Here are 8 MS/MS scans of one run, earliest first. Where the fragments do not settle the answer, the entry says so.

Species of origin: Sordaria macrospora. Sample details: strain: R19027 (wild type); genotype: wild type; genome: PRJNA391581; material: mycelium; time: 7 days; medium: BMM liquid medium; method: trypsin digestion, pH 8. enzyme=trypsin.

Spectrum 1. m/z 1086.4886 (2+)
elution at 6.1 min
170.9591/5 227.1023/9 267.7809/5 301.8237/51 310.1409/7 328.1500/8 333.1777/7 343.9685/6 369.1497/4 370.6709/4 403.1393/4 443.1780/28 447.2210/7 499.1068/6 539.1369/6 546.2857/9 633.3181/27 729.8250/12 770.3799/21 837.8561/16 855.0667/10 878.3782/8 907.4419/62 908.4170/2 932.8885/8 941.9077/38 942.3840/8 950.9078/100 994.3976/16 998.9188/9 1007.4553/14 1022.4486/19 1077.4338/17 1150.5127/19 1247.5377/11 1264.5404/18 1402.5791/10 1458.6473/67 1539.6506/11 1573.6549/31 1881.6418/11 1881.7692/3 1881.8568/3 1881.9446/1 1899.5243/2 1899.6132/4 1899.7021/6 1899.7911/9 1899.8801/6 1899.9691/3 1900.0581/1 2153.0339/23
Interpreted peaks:
ion	m/z
y_3 +GEK	333.1777
y_4 +N	447.2210
y_5 +V	546.2857
y_6 +S	633.3181
y_7 +H	770.3799
y_8 +H	907.4419
y_14	1458.6473
y_14++	729.8250
y_15 +N[Deamidated]	1573.6549
y_16++ +T	837.8561
y_18++ +PE	950.9078
y_19++ +L	1007.4553
b_9	908.4170
b_10 +N	1022.4486
b_12 +GA	1150.5127
b_14 +DH	1402.5791
b_15 +H	1539.6506
y_18-H2O++	941.9077
y_18-NH3++	942.3840
b_13-H2O	1247.5377
int PE	227.1023
int PET-H2O	310.1409
int PET	328.1500
int PETN[Deamidated]	443.1780
Possible sequences: {"SALPETN[Deamidated]GHNGADHHSVNGEK": "99%"}
Formula: C88H134N30O35
Protein match: RNA helicase (SMACR_05246, A0A8S8ZUH8)
Protein positions: 33-53
Measured neutral mass: 2170.963 Da

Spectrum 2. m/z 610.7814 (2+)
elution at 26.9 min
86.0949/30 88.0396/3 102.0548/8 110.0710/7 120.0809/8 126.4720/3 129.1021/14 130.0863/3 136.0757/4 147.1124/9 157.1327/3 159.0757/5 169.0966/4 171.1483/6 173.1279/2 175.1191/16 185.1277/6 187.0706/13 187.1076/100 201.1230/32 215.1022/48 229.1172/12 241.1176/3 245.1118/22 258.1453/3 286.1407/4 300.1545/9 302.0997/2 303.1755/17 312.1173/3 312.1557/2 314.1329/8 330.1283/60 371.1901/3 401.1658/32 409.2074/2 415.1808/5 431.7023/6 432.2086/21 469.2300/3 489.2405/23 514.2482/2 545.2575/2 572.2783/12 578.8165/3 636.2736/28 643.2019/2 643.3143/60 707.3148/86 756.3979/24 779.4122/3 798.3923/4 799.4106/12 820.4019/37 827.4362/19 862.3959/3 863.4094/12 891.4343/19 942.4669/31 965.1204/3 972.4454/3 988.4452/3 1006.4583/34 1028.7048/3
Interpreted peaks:
ion	m/z
y_1 +R	175.1191
y_2 +Q	303.1755
y_4 +GE	489.2405
y_5 +M[Oxidation]	636.2736
y_6 +A	707.3148
y_7 +L	820.4019
y_8 +A	891.4343
y_9 +N[Deamidated]	1006.4583
b_2 +DV	215.1022
b_3 +N[Deamidated]	330.1283
b_4 +A	401.1658
b_5 +L	514.2482
y_5-CH4SO	572.2783
y_6-CH4SO	643.3143
y_7-CH4SO	756.3979
y_8-CH4SO	827.4362
y_9-CH4SO	942.4669
y_9-H2O	988.4452
b_3-H2O	312.1173
a_1	88.0396
a_2	187.1076
int AL-CO	157.1327
int N[Deamidated]A-CO	159.0757
int AL	185.1277
int N[Deamidated]A	187.0706
int VN[Deamidated]A	286.1407
int N[Deamidated]AL	300.1545
int N[Deamidated]ALA	371.1901
imm L/I	86.0949
imm E	102.0548
Possible sequences: {"DVN[Deamidated]ALAM[Oxidation]GEQR": "99%"}
Formula: C48H81N15O20S
Protein match: UV excision repair protein RAD23 (SMACR_02013, A0A8S8ZUM0)
Protein positions: 141-151
Measured neutral mass: 1219.548 Da

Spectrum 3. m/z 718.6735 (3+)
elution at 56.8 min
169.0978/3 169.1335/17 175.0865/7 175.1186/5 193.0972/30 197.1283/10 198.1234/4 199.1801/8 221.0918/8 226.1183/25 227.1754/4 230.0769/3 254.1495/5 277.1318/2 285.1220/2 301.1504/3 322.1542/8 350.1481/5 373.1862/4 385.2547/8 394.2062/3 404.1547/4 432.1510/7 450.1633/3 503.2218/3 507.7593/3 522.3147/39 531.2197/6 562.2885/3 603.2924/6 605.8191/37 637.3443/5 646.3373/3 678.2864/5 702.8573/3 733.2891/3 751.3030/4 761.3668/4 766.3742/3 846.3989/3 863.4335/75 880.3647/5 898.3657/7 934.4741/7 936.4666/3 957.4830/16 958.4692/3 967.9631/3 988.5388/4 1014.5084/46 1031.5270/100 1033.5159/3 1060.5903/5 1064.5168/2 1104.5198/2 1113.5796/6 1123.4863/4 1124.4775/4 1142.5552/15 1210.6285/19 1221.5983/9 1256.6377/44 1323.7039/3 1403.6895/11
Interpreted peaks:
ion	m/z
y_1 +R	175.1186
y_3 +PL	385.2547
y_4 +H	522.3147
y_5 +D	637.3443
y_7 +PE	863.4335
y_8 +A	934.4741
y_9 +P	1031.5270
y_11 +PQ	1256.6377
b_2 +GY	221.0918
b_5 +GGD	450.1633
b_7 +VW[Oxidation]	751.3030
b_8 +F	898.3657
b_10 +PQ	1123.4863
y_9-NH3	1014.5084
y_9-NH3++	507.7593
y_10-NH3	1142.5552
b_5-H2O	432.1510
b_6-H2O	531.2197
b_7-H2O	733.2891
b_8-H2O	880.3647
a_2	193.0972
int PA	169.0978
int PQ-CO	198.1234
int PQ	226.1183
int GGD	230.0769
int W[Oxidation]F-CO	322.1542
int W[Oxidation]F	350.1481
int FPQ	373.1862
int PQPA	394.2062
Possible sequences: {"GYGGDVW[Oxidation]FPQPAPEDHPLR": "75%"}
Measured neutral mass: 2152.999 Da

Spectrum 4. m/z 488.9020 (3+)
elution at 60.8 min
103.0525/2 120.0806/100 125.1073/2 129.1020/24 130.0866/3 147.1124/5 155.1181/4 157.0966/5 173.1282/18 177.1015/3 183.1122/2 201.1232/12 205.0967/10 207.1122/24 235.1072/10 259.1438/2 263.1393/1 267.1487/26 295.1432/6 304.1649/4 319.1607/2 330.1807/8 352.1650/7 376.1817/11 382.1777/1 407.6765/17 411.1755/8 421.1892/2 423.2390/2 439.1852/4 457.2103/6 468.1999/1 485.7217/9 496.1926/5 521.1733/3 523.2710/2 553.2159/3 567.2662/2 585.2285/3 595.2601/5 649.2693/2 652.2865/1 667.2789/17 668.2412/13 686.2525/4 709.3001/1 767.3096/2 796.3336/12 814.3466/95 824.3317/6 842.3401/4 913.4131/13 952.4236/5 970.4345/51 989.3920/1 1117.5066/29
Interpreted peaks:
ion	m/z
y_1 +K	147.1124
y_3 +GD	319.1607
y_4 +G	376.1817
y_7 +D[Dehydrated]GH	667.2789
y_8 +F	814.3466
y_8++	407.6765
y_9 +V	913.4131
y_9++	457.2103
y_10 +G	970.4345
y_10++	485.7217
y_11 +F	1117.5066
b_2 +LS	201.1232
y_1-H2O	129.1020
y_1-NH3	130.0866
y_7-H2O	649.2693
y_8-H2O	796.3336
y_10-H2O	952.4236
b_2-H2O	183.1122
b_3-H2O	330.1807
a_2	173.1282
int GV	157.0966
int FG-CO	177.1015
int FG	205.0967
int SF-CO	207.1122
int SF	235.1072
int FF-CO	267.1487
int FF	295.1432
int FGV	304.1649
int FFG	352.1650
int SFF	382.1777
imm F	120.0806
Possible sequences: {"LSFFGVFD[Dehydrated]GHGGDK": "85%"}
Formula: C69H93N17O19
Protein match: Protein phosphatase 2C homolog 2 (SMACR_06516, A0A8S8ZGC1)
Protein positions: 61-74
Measured neutral mass: 1463.684 Da

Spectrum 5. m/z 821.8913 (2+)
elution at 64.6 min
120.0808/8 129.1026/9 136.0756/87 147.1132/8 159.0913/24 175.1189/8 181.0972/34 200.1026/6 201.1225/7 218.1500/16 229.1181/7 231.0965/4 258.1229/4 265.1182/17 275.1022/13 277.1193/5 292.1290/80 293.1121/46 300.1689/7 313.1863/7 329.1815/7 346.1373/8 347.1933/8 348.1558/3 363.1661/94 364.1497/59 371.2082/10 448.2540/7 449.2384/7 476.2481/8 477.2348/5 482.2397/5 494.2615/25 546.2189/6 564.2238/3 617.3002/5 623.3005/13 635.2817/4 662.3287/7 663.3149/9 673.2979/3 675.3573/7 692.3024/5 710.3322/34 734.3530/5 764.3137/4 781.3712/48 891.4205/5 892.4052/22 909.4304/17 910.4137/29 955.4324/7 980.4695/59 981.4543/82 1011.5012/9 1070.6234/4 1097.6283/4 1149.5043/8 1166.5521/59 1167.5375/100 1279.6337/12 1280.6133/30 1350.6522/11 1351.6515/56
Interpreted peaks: nothing assigned
Possible sequences: none found
Measured neutral mass: 1641.768 Da

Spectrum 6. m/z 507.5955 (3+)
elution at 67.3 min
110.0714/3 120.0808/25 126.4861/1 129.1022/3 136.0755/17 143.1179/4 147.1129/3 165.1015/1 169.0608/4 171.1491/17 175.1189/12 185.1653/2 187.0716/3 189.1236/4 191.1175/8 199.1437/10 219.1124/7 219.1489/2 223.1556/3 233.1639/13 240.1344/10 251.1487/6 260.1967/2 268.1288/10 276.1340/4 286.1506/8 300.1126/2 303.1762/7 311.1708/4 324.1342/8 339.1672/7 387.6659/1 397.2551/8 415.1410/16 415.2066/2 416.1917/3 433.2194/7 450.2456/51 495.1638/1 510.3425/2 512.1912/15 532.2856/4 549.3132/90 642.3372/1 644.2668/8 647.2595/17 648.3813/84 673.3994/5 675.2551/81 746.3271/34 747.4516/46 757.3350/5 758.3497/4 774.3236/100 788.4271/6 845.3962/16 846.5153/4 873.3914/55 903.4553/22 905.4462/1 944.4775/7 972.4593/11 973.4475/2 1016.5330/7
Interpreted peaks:
ion	m/z
y_1 +R	175.1189
y_2 +Q	303.1762
y_3 +F	450.2456
y_4 +V	549.3132
y_5 +V	648.3813
y_6 +V	747.4516
y_7 +V	846.5153
b_2 +C[Pyro-carbamidomethyl]R	300.1126
b_3 +D	415.1410
b_4 +P	512.1912
b_5 +Y	675.2551
b_6 +V	774.3236
b_6++	387.6659
b_7 +V	873.3914
b_8 +V	972.4593
y_2-NH3	286.1506
y_3-NH3	433.2194
y_4-NH3	532.2856
b_4-NH3	495.1638
a_5	647.2595
a_6	746.3271
a_7	845.3962
int VV-CO	171.1491
int VV	199.1437
int FQ	276.1340
imm F	120.0808
imm Y	136.0755
Possible sequences: {"C[Pyro-carbamidomethyl]RDPYVVVVFQR": "75%"}
Measured neutral mass: 1519.765 Da

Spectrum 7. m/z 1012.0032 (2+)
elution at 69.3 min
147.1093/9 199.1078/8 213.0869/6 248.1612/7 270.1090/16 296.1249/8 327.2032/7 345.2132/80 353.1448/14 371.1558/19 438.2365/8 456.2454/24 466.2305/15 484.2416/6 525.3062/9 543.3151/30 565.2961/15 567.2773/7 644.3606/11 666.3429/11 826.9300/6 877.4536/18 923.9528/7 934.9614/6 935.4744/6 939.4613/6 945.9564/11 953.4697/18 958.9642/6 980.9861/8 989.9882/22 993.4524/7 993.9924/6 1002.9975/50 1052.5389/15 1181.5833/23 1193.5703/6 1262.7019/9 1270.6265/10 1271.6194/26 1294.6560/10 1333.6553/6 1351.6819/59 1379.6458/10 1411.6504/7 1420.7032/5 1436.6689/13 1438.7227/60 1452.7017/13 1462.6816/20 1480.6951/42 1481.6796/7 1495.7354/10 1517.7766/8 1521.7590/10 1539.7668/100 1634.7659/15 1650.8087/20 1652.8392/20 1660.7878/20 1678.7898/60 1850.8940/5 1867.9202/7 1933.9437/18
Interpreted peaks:
ion	m/z
y_2 +TK	248.1612
y_3 +P	345.2132
y_5 +PT	543.3151
y_6 +T	644.3606
y_10	1181.5833
y_11 +L	1294.6560
y_12 +G	1351.6819
y_13 +S	1438.7227
y_14 +T	1539.7668
y_15 +I	1652.8392
y_15++	826.9300
y_16++ +T	877.4536
y_17++ +D	934.9614
b_3 +GPD	270.1090
b_4 +T	371.1558
b_5 +I	484.2416
b_10	993.4524
b_12 +VT	1193.5703
b_13 +W	1379.6458
b_14 +T	1480.6951
b_16 +PT	1678.7898
y_3-H2O	327.2032
y_5-H2O	525.3062
y_13-H2O	1420.7032
y_14-H2O	1521.7590
b_4-H2O	353.1448
b_5-H2O	466.2305
b_6-H2O	567.2773
b_14-H2O	1462.6816
b_16-H2O	1660.7878
a_5	456.2454
a_14	1452.7017
a_16	1650.8087
p-H2O++	1002.9975
int TP	199.1078
int PD	213.0869
Possible sequences: {"GPDTITSGLEVTWTPTPTK plus a sodium ion in place of a proton (+21.982 Da), site not determined": "90%"}
Protein match: Catalase-peroxidase (katG, A0A8S8ZXI8)
Protein positions: 281-299
Measured neutral mass: 2021.992 Da

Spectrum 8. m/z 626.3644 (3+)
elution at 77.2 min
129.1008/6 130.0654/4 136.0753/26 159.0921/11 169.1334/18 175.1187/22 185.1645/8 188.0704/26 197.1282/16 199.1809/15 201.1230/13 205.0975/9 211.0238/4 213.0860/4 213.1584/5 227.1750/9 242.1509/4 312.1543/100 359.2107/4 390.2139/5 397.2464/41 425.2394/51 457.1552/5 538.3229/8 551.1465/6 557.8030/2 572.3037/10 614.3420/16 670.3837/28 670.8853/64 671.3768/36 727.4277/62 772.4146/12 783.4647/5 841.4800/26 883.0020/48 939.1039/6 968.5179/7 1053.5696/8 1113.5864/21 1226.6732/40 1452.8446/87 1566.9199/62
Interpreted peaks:
ion	m/z
y_1 +R	175.1187
y_6	772.4146
y_9 +QGR	1113.5864
y_10 +L	1226.6732
y_11++ +I	670.3837
y_12 +L	1452.8446
y_13++ +I	783.4647
b_2 +[Delta:H(2)C(2)]-LG	197.1282
b_3 +D	312.1543
b_4 +I	425.2394
b_5 +L	538.3229
a_2	169.1334
a_4	397.2464
int VI-CO	185.1645
int IL-CO	199.1809
int VI	213.1584
int IL	227.1750
int LQ	242.1509
Possible sequences: {"[Delta:H(2)C(2)]-LGDILILQGRPC[Carbamidomethyl]QVIR": "85%"}
Protein match: Translation elongation factor IF5A C-terminal domain-containing protein (SMACR_01601, A0A8S8ZZ67)
Protein positions: 42-57
Measured neutral mass: 1876.071 Da